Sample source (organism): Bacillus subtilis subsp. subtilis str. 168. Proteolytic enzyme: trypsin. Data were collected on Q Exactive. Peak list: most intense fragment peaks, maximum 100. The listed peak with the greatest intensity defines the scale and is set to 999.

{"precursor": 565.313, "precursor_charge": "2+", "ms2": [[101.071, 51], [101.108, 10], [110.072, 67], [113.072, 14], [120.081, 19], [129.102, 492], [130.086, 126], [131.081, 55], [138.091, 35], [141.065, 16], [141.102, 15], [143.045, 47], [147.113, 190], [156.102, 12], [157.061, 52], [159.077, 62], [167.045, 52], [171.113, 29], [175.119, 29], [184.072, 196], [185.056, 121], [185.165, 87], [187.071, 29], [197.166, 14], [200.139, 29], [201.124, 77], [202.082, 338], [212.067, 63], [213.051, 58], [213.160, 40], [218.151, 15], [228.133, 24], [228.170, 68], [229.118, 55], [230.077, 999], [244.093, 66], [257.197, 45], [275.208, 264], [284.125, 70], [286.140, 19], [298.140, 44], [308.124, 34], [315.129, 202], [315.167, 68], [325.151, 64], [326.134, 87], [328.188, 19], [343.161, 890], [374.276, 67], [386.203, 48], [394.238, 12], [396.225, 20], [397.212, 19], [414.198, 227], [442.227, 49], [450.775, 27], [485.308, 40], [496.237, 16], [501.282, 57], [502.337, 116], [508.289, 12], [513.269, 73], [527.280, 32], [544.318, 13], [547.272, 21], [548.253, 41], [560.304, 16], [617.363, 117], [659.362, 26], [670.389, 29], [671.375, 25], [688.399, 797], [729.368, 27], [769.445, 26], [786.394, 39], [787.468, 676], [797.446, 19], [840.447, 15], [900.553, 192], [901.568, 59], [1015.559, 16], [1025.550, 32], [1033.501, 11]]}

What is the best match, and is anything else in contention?
NDLVADQVKK
Certainty: 99%
Not ruled out: -

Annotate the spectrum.
| m/z | ion |
|---|---|
| 230.08 | b2 |
| 343.16 | b3 |
| 688.40 | y6 |
| 787.47 | y7 |
| 129.10 | y1-H2O |
| 202.08 | a2 |
| 275.21 | y2 |
| 414.20 | int VADQ |
| 315.13 | int ADQ |
| 900.55 | y8 |
| 147.11 | y1 |
| 130.09 | y1-NH3 |
| 617.36 | y5 |
| 502.34 | y4 |
| 326.13 | b3-NH3 |
| 185.17 | int LV-CO |
| 201.12 | int DL-CO |
| 513.27 | b5 |
| 315.17 | a3 |
| 228.17 | int VK |
| 374.28 | y3 |
| 244.09 | int DQ |
| 325.15 | b3-H2O |
| 212.07 | b2-H2O |
| 159.08 | int AD-CO |
| 213.05 | b2-NH3 |
| 229.12 | int DL |
| 101.07 | imm Q |
| 442.23 | b4 |
| 257.20 | y2-H2O |
| 213.16 | int LV |
| 485.31 | y4-NH3 |
| 200.14 | int QV-CO |
| 171.11 | int VA |
| 187.07 | int AD |
| 670.39 | y6-H2O |
| 450.78 | y8++ |
| 671.38 | y6-NH3 |
| 228.13 | int QV |
| 328.19 | int DLV |
| 286.14 | int VAD |
| 496.24 | b5-NH3 |
| 508.29 | y9++ |
| 394.24 | y7++ |
| 101.11 | imm K |

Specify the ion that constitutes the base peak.
At m/z 230.077 the ion is b2, which denotes the first 2 residues (ND), charge 1+.

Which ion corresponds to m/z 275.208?
The ion y2 accounts for m/z 275.208: the last 2 residues (KK), charge 1+.